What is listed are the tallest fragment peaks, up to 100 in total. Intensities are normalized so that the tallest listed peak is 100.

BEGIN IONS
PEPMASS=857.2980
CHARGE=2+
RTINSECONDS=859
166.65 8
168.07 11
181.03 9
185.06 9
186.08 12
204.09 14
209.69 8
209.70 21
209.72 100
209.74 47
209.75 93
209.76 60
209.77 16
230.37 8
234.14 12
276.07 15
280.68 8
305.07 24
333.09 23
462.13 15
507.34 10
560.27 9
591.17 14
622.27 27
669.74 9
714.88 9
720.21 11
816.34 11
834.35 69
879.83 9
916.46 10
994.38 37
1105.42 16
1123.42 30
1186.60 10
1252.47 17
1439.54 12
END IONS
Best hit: C(cam)DGEEEC(cam)PDGSDESK
How sure: 0.99
PTMs: carbamidomethylation on C1 and carbamidomethylation on C7; Formula: C63H96N18O34S2; Share of listed intensity explained: 36%; From protein: Low-density lipoprotein receptor-related protein 8 (Lrp8, Q924X6); Organism: Mus musculus; Observed mass: 1712.581 Da
Labelled peaks:
  234.14 y2
  622.27 y6
  834.35 y8
  994.38 y9
  1123.42 y10
  1252.47 y11
  276.07 b2
  333.09 b3
  462.13 b4
  591.17 b5
  720.21 b6
  816.34 y8-H2O
  1105.42 y10-H2O

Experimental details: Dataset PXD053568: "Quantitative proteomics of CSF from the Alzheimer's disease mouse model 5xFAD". The sample derives from Mus musculus. The study tests how amyloid pathology in the 5xFAD Alzheimer's disease mouse model changes the cerebrospinal fluid proteome, using an improved CSF collection method. CSF from 7-month-old 5xFAD mice and wild-type littermates (n = 5 each) was analysed by label-free LC-MS/MS with both data-dependent and data-independent acquisition. The sample: material: cerebrospinal fluid. Digest: trypsin. For these measurements the instrument was Q Exactive HF and fragmentation was done by HCD.